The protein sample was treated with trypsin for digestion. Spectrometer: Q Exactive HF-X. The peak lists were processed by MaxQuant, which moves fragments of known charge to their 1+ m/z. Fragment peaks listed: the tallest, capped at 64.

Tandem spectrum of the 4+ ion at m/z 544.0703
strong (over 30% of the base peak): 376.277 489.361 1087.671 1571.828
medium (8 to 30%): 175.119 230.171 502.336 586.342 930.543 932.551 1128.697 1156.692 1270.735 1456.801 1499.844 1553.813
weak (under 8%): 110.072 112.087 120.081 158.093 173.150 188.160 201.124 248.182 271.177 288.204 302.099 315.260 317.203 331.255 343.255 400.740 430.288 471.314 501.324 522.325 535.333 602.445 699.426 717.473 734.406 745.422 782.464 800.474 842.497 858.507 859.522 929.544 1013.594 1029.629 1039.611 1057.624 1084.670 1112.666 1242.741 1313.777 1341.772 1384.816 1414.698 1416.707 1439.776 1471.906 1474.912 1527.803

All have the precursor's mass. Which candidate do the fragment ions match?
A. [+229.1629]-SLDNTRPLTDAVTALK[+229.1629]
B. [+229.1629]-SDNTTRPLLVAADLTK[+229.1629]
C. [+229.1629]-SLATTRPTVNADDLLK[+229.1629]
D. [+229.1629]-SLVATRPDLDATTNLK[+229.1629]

Answer C: [+229.1629]-SLATTRPTVNADDLLK[+229.1629]. Matched b and y ions by option: 4 for A, 2 for B, 14 for C and 4 for D.

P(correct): 99%
Peaks accounted for: {"immonium R-17": 112.087, "internal TV": 201.124, "tag ion": 230.171, "internal ADD": 302.099, "b(1)": 317.203, "y(1)": 376.277, "b(2)": 430.288, "y(2)": 489.361, "b(3)": 501.324, "y(3)": 602.445, "y(4)": 717.473, "b(6)-17": 842.497, "b(6)": 859.522, "a(8)": 1029.629, "b(8)-18": 1039.611, "b(8)": 1057.624, "a(9)": 1128.697, "b(9)": 1156.692, "a(10)": 1242.741, "b(10)": 1270.735, "a(11)": 1313.777, "b(11)": 1341.772, "b(12)-17": 1439.776, "b(12)": 1456.801, "b(13)-18": 1553.813, "b(13)": 1571.828}